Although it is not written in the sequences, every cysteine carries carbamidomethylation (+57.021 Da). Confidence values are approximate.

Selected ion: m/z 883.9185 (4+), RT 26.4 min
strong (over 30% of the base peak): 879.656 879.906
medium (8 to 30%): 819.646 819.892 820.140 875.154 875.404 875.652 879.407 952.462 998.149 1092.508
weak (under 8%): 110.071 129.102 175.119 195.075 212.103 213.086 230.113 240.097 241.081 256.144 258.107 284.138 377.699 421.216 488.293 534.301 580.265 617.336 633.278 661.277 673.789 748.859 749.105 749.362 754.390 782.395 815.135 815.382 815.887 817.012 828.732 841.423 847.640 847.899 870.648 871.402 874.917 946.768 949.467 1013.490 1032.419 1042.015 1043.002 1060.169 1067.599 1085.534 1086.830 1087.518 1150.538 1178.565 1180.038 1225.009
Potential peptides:
* QEPWHGENAKGESGQSTNREQDLLSHEQKGR - 99%
Mods: none
Calculated mass: 3531.6475 Da
Precursor error: -0.8 ppm
Bonds covered: 16 of 30
Taxon: Homo sapiens
Measured neutral mass: 3531.645 Da
Annotated peaks: 879.91 is precursor-NH3^4 iso1; 879.66 is precursor-NH3^4; 819.89 is y29^4 iso1; 879.41 is precursor-H2O^4; 820.14 is y29^4 iso2; 819.65 is y29^4; 1092.51 is y29^3; 952.46 is y26^3; 998.15 is y27^3; 1178.57 is y21^2; 258.11 is b2; 240.10 is b2-H2O; 534.30 is y9^2; 230.11 is a2; 1085.53 is y19^2; 110.07 is Imm-H; 841.42 is y7; 488.29 is y4; 421.22 is y7^2; 241.08 is b2-NH3; 617.34 is y5; 1067.60 is y9; 377.70 is y6^2; 1032.42 is b9-NH3; 661.28 is b5-NH3; 1042.02 is y18^2; 284.14 is internal-PW; 949.47 is y16^2; 754.39 is y6; 175.12 is y1; 1225.01 is b22-NH3^2; 673.79 is b12-NH3^2; 256.14 is internal-PW-CO; 580.27 is b10-H2O^2; 1013.49 is y17^2; 828.73 is y22^3; 1060.17 is y28^3

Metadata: Organism(s): Homo sapiens. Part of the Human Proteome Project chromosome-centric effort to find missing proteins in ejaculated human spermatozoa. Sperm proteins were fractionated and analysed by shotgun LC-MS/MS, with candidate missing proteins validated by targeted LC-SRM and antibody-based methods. Experimental condition: material: ejaculated spermatozoa. Proteins were proteolysed with trypsin. Precursors were fragmented using HCD.